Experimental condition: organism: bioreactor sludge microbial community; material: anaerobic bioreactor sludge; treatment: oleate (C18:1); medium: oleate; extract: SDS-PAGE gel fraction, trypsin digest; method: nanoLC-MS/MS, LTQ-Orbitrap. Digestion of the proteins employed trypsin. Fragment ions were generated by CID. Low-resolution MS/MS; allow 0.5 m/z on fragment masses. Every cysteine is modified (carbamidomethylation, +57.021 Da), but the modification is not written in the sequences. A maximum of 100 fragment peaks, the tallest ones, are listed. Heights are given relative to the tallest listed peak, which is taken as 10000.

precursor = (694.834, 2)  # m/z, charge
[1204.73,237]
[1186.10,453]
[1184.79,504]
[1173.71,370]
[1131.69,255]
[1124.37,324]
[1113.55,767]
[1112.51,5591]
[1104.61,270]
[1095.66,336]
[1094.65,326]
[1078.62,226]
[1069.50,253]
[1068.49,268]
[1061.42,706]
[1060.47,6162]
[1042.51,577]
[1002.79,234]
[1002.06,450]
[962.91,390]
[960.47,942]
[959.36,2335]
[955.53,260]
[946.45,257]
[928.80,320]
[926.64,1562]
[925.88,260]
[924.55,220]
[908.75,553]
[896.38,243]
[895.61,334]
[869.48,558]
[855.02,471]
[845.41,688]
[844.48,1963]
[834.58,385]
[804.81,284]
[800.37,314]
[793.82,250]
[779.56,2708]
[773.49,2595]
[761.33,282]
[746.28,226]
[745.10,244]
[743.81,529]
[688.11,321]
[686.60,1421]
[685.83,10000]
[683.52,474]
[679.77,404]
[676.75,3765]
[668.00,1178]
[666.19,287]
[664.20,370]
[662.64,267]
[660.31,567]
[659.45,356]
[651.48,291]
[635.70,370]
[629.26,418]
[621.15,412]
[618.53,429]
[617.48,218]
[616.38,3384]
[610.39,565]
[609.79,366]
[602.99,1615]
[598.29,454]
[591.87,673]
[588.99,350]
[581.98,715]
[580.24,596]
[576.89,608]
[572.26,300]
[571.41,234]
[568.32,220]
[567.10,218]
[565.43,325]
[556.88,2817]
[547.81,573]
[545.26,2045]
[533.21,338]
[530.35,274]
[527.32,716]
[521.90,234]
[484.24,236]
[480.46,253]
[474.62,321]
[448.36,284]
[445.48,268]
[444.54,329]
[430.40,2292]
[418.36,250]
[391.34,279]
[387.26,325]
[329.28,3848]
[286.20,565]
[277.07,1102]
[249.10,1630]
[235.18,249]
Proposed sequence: YIWFYADTPGR
Conf.: 99%
Close rivals: none found
PTMs: none; Molecular formula: C68H89N15O17; Calculated mass: 1387.6561 Da; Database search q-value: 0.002; Precursor neutral mass: 1387.653 Da; Order taken from the database: Y1-I2, P9-R11
Interpreted peaks: precursor-H2O++ at 685.83, b8 at 1060.47, y9 at 1112.51, y3 at 329.28, y6 at 616.38, y9++ at 556.88, y7 at 779.56, b5 at 773.49, b7 at 959.36, y4 at 430.40, y5 at 545.26, b6 at 844.48, a2 at 249.10, y8 at 926.64, b2 at 277.07, b7 13C at 960.47, y9 13C at 1113.55, y5-H2O at 527.32, b8 13C at 1061.42, b6 13C at 845.41, b8-H2O at 1042.51, b4 at 610.39, y9-H2O at 1094.65, y6 13C at 617.48